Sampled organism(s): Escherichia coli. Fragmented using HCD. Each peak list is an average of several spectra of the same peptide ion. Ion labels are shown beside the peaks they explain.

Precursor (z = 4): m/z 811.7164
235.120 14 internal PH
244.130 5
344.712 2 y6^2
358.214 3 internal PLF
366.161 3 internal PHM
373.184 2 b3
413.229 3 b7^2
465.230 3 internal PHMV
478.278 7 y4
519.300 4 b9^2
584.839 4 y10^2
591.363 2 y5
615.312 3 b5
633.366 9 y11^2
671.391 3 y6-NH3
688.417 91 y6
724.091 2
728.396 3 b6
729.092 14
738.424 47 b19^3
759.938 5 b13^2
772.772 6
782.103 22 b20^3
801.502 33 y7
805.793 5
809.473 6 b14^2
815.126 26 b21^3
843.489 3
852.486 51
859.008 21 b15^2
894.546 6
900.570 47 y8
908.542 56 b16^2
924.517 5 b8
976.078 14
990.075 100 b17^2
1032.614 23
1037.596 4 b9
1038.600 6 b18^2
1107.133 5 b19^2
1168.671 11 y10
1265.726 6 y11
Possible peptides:
1. SERIEIPVLPLRDVVVYPHMVIPLFVGR (99%)
Mods: none
Chemical formula: C152H247N39O37S
Backbone bonds with an ion: 18 of 27
From protein: Lon protease (lon, P0A9M0)
Location: 6-33
Organism: Escherichia coli